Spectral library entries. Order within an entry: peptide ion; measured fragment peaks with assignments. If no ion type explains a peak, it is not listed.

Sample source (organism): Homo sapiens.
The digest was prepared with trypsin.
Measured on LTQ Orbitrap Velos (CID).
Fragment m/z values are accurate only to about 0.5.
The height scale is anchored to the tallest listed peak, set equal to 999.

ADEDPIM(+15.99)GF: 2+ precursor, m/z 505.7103
187.17 122 b2+
223.19 362 y2+
370.11 382 y3+
371.16 97 y3+ M+1
431.14 767 b4+
496.93 811 prec-H2O++
580.37 999 y5+
581.37 206 y5+ M+1
641.33 475 b6+
642.51 104 b6+ M+1
788.33 498 b7+
845.50 97 b8+
Confidence: confident

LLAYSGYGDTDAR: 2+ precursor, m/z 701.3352
227.12 269 b2+
246.22 195 y2+
462.31 251 y4+
471.27 122 y9++
520.32 82 a5+
548.26 81 b5+
577.26 154 y5+
588.30 372 y11++
605.42 177 b6+
616.33 106 y6-H2O+
634.32 878 y6+
635.27 295 y6+ M+1
768.47 214 b7+
797.39 281 y7+
798.53 163 y7+ M+1
854.42 688 y8+
855.59 261 y8+ M+1
941.45 999 y9+
942.44 283 y9+ M+1
1104.53 487 y10+
1105.53 157 y10+ M+1
1156.58 163 b11+
1157.71 88 b11+ M+1
1175.61 452 y11+
1176.65 316 y11+ M+1
Confidence: confident

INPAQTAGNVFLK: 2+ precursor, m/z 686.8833
228.23 24 b2+
564.57 120 y11-H2O++
573.46 999 y11++
668.53 46 a7+
677.44 177 y6+
678.44 87 y6+ M+1
849.68 81 y8+
977.78 56 y9+
1145.73 104 y11+
1146.61 56 y11+ M+1
1226.64 30 b12+
Confidence: confident

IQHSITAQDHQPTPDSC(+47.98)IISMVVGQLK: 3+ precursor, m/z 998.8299
445.30 145 y4+
446.21 59 y4+ M+1
544.40 106 y5+
630.35 83 b11++
643.50 132 y6+
729.58 358 b13++
751.53 83 b7+
774.52 124 y7+
835.73 224 b15++
861.59 787 y8+
862.63 212 y8+ M+1
879.38 186 b16++ or b8+
932.74 60 y17++
954.89 93 b17++
956.56 79 y9-H2O+
974.71 999 y9+
975.64 555 y9+ M+1
1011.28 93 b18++
1067.64 278 b19++
1087.85 131 y10+
1131.83 74 b10+
1209.00 140 y22++
1226.30 281 b22++
1238.87 86 y11+
1265.45 115 y23++
1275.74 81 b23++
1377.50 125 y25++
1537.91 259 y14+
1538.83 152 y14+ M+1
Confidence: fairly confident

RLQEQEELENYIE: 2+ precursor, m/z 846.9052
261.16 34 y2+
424.30 23 y3+
538.36 41 y4+
635.73 112 b10++
667.34 31 y5+
717.16 999 b11++
763.49 21 y6-NH3+
773.70 471 b12++
780.45 39 y6+
784.49 33 b6+
913.55 29 b7+
1026.58 57 b8+
1155.59 119 b9+
1269.69 48 b10+
1432.79 111 b11+
1433.77 85 b11+ M+1
Confidence: confident

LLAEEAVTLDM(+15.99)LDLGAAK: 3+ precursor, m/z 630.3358
227.28 124 b2+
346.24 120 y4+
459.35 342 y5+
531.93 398 y10++
538.46 138 b5-H2O+
556.54 500 b5+
557.64 102 b5+ M+1
574.50 438 y6+
582.44 999 y11++
599.50 78 a6+
602.13 179 b11++
609.51 455 b6-H2O+
726.56 634 b7+
727.57 166 b7+ M+1
796.76 171 y15++
801.23 201 b15++
832.30 443 y16++
834.59 349 y8+
836.71 378 b16++
940.78 94 b9+
949.77 311 y9+
950.85 173 y9+ M+1
Confidence: confident